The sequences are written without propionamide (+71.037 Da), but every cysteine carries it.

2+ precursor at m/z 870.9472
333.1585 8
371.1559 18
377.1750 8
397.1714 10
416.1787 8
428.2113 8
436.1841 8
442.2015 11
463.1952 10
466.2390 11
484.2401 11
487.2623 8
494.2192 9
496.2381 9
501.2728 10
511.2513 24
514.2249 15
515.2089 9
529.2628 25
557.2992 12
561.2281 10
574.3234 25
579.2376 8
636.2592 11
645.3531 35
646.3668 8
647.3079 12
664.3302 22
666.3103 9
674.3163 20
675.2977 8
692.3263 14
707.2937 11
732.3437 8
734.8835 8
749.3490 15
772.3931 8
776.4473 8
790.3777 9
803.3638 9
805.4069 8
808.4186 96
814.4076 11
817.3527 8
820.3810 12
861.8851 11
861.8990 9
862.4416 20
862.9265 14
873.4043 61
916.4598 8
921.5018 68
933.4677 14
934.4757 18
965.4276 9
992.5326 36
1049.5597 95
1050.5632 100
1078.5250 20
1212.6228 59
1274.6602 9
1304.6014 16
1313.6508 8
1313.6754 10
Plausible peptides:
1. IAENTYGAIYANAELK, probability 99%
Monoisotopic mass: 1739.8730 Da
Mass error: +3.9 ppm
Share of listed intensity explained: 65%
Cleavages seen: 9 of 15
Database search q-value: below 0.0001
From protein: Contactin-1 (CNTN1, Q12860)
Taxon: Homo sapiens
Observed mass: 1739.880 Da
Peptide ends: one end was not made by the enzyme
Order taken from the database: A2-N4, N12-K16
Peak identities: 1050.5632 (y10 13C), 808.4186 (y7), 1049.5597 (y10), 921.5018 (y8), 1212.6228 (y11), 992.5326 (y9), 645.3531 (y6), 529.2628 (b5), 574.3234 (y5), 511.2513 (b5-H2O), 664.3302 (a6), 674.3163 (b6-H2O), 1078.5250 (b10-H2O), 862.4416 (prec-NH3^2), 749.3490 (b7), 692.3263 (b6), 933.4677 (b9), 557.2992 (y5-NH3), 820.3810 (b8), 814.4076 (y15^2), 1313.6754 (y12), 803.3638 (b8-NH3), 675.2977 (b6-NH3), 805.4069 (y15-H2O^2), 428.2113 (b4), 416.1787 (internal-AENT), 436.1841 (internal-NTYG)

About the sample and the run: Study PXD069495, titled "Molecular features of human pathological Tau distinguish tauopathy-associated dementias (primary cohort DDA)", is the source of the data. The sample material stems from Homo sapiens. Sample conditions: material: cerebral cortex; clinical group: chronic traumatic encephalopathy; extract: sarkosyl-insoluble fraction. The digesting enzyme was trypsin. Measurements were performed with timsTOF Pro as the instrument.